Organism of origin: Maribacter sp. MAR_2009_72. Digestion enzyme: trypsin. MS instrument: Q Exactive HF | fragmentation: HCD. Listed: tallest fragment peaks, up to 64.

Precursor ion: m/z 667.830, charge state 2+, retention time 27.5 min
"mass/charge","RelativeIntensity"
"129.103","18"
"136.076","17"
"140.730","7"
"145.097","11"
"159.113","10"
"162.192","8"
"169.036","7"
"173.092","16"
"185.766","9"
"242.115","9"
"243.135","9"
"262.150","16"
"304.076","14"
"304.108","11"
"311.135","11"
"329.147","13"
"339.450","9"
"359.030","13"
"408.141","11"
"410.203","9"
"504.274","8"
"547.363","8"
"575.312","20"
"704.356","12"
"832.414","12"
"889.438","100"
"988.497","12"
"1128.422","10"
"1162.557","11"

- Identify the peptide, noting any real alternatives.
  ATSSVGQEALESR
Probability: 99%

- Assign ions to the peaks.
    145.10 a_2
  173.09 b_2
  242.12 b_3-H2O
  243.14 LE internal
  262.15 y_2
  329.15 b_4-H2O
  504.27 y_4
  575.31 y_5
  704.36 y_6
  832.41 y_7
  889.44 y_8
  988.50 y_9
  1162.56 y_11